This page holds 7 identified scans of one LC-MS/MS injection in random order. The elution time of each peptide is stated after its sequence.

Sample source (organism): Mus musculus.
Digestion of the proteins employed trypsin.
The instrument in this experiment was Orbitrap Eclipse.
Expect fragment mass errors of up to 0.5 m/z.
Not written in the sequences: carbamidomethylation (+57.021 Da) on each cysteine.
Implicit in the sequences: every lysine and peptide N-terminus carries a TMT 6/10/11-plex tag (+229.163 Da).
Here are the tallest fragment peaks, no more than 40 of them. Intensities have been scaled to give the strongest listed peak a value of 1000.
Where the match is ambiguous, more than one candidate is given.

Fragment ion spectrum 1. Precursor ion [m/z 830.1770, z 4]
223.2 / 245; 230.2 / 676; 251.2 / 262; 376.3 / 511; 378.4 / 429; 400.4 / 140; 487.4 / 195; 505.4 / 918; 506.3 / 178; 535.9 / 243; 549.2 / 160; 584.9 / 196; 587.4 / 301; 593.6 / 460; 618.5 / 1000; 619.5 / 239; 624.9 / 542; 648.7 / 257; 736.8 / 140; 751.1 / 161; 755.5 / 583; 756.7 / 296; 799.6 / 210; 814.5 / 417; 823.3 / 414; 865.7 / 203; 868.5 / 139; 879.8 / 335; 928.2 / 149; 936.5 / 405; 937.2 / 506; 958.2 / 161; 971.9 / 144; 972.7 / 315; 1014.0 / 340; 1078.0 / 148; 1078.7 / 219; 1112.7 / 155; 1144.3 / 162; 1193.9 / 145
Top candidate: KPDRDDWESGLNAM(ox)ECALHLEK (confident)
Peak assignments:
376.3,y1
378.4,y4 2+
400.4,b3 2+
487.4,y2-H2O
505.4,y2
506.3,y2 iso1
535.9,b5 2+
587.4,b1
593.6,b6 2+
618.5,y3
619.5,y3 iso1
624.9,b12 3+
648.7,b13 3+
751.1,b8 2+
755.5,y4
799.6,b3
823.3,b10 2+
868.5,y5
879.8,b11 2+
936.5,b12 2+
971.9,b13 2+
Elution time: 38.2 minutes

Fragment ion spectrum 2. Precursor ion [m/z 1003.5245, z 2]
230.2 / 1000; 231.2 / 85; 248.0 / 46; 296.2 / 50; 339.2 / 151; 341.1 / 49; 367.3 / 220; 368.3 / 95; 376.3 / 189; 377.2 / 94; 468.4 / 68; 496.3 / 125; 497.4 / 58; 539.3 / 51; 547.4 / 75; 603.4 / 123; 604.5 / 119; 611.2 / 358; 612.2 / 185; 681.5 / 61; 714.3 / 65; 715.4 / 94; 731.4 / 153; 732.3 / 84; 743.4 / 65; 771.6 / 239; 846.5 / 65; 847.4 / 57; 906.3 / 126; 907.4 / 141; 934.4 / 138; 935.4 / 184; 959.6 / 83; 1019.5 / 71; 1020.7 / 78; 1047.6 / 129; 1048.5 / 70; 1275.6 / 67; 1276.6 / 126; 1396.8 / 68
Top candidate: HEDCYILDQGGLK (confident)
Peak assignments:
339.2,a1
367.3,b1
376.3,y1
468.4,a2
496.3,b2
603.4,y4
611.2,b3
612.2,b3 iso1
743.4,a4
846.5,y6
934.4,b5
959.6,y7
1019.5,a6
1047.6,b6
1048.5,b6 iso1
1275.6,b8
Elution time: 33.0 minutes

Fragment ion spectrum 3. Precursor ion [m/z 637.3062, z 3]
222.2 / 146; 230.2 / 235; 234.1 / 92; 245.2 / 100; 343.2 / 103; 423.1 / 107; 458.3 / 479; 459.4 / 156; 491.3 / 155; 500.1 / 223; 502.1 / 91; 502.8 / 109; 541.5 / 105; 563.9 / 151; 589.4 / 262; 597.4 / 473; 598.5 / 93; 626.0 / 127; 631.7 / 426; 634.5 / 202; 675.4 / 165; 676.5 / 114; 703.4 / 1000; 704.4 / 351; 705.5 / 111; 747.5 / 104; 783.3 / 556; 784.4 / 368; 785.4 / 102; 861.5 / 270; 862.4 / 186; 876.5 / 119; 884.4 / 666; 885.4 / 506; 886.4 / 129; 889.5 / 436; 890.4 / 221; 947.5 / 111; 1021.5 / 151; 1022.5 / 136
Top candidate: IDMNWHTWGMFSR (confident)
Peak assignments:
245.2,y2-NH3
343.2,b1
458.3,b2
459.4,b2 iso1
589.4,b3
597.4,y5
598.5,y5 iso1
631.7,parent-H2O 3+
675.4,a4
703.4,b4
704.4,b4 iso1
783.3,y6
861.5,a5
884.4,y7
889.5,b5
890.4,b5 iso1
1021.5,y8
Elution time: 53.7 minutes

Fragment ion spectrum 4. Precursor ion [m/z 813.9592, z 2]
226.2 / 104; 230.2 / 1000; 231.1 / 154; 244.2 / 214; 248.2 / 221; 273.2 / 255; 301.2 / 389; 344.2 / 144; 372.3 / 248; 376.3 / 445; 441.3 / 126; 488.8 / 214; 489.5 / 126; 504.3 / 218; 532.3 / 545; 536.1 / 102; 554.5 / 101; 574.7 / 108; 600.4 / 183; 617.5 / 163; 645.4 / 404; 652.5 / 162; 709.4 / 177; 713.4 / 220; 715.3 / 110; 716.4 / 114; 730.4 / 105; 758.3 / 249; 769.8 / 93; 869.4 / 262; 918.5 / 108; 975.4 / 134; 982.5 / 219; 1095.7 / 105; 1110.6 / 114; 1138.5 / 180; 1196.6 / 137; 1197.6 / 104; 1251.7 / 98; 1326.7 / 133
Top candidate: AACILCGYLK (confident)
Peak assignments:
273.2,a1
301.2,b1
344.2,a2
372.3,b2
376.3,y1
489.5,y2
504.3,a3
532.3,b3
617.5,a4
645.4,b4
652.5,y3
709.4,y4
730.4,a5
758.3,b5
869.4,y5
918.5,b6
975.4,b7
982.5,y6
1095.7,y7
1110.6,a8
1138.5,b8
1251.7,b9
1326.7,y9
Elution time: 46.5 minutes

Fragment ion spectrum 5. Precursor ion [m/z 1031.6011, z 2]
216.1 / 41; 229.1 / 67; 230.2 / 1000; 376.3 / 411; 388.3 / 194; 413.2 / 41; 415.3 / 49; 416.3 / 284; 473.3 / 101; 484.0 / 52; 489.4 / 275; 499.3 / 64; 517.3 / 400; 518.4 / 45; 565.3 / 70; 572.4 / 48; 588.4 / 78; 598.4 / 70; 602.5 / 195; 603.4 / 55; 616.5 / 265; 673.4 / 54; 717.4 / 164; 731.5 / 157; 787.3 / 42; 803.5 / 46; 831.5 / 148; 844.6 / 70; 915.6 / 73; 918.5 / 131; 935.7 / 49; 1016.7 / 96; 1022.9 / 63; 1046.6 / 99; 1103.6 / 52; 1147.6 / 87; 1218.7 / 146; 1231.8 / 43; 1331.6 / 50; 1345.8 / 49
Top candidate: WTVTNSQTAIELLK (confident)
Peak assignments:
376.3,y1
388.3,a1
416.3,b1
489.4,y2 or a2
499.3,b2-H2O
517.3,b2
518.4,b2 iso1
588.4,a3
598.4,b3-H2O
602.5,y3
603.4,y3 iso1
616.5,b3 or y9 2+
673.4,y10 2+
717.4,b4
731.5,y4
803.5,a5
831.5,b5
844.6,y5
915.6,y6
918.5,b6
1016.7,y7
1046.6,b7
1147.6,b8
1218.7,b9
1231.8,y9
1345.8,y10
Elution time: 54.1 minutes

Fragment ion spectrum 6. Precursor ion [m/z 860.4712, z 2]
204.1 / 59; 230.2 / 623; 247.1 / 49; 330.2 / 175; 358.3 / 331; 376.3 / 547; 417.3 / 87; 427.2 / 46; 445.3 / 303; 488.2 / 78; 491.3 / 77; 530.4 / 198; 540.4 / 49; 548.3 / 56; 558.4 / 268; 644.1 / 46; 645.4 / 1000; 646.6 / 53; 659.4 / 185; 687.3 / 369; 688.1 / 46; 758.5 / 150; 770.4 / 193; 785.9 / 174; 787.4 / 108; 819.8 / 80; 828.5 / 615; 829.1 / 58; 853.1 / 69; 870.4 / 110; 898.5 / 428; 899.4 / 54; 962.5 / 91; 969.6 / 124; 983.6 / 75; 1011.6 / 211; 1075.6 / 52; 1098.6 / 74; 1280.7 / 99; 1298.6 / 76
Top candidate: QSIEM(ox)QLPGDK (confident)
Peak assignments:
330.2,a1
358.3,b1
376.3,y1
417.3,a2
427.2,b2-H2O
445.3,b2
491.3,y2
530.4,a3 or y3-H2O
540.4,b3-H2O
548.3,y3
558.4,b3
645.4,y4
659.4,a4
687.3,b4
758.5,y5
962.5,b6
1075.6,b7
Elution time: 28.2 minutes

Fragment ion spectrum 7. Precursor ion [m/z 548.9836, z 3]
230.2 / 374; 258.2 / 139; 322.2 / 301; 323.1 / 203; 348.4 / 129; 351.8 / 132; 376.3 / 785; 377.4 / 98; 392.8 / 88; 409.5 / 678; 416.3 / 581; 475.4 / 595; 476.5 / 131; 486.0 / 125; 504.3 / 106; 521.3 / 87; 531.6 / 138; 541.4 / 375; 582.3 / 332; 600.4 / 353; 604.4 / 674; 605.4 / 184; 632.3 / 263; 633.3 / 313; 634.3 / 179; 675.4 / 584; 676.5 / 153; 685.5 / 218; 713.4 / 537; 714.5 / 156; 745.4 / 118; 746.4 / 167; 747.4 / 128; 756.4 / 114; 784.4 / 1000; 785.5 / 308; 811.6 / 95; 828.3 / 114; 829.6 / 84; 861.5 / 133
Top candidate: ADPSLAWAEVK (confident)
Peak assignments:
348.4,b5-H2O 2+
376.3,y1
377.4,y1 iso1
392.8,b6 2+
416.3,b2
475.4,y2
476.5,y2 iso1
486.0,b7 2+
521.3,b8 2+
582.3,b4-H2O
600.4,b4
604.4,y3
605.4,y3 iso1
675.4,y4
676.5,y4 iso1
713.4,b5
714.5,b5 iso1
784.4,b6
785.5,b6 iso1
861.5,y5
Elution time: 43.7 minutes